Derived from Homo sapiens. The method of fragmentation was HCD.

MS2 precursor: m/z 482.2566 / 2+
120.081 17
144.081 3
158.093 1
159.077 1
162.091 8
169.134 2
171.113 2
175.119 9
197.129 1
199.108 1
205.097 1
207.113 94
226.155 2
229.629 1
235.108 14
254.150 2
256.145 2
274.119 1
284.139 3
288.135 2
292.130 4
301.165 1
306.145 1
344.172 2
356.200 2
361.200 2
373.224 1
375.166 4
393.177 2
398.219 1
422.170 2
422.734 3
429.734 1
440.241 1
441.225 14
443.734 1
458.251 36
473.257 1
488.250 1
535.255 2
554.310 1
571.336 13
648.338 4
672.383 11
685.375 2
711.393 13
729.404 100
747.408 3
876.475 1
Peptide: SFGTLPWR [0.99]
Precursor mass error: +1.3 ppm; Bond coverage: 7 of 7; Protein match: Alsin (ALS2, Q96Q42); Protein positions: 64-71; Species: Homo sapiens; Precursor neutral mass: 962.499 Da; Residues whose order the peaks leave open: none
Ion assignments:
* 175.12 = y1
* 361.20 = y2
* 458.25 = y3
* 571.34 = y4
* 672.38 = y5
* 729.40 = y6
* 876.48 = y7
* 235.11 = b2
* 292.13 = b3
* 393.18 = b4
* 158.09 = y1-NH3
* 344.17 = y2-NH3
* 440.24 = y3-H2O
* 441.23 = y3-NH3
* 554.31 = y4-NH3
* 711.39 = y6-H2O
* 356.20 = y6-H2O++
* 429.73 = y7-H2O++
* 274.12 = b3-H2O
* 375.17 = b4-H2O
* 488.25 = b5-H2O
* 207.11 = a2
* 159.08 = internal GT
* 205.10 = internal FG
* 256.15 = internal PW-CO
* 284.14 = internal PW
* 288.14 = internal FGT-H2O
* 306.15 = internal FGT
* 120.08 = imm. F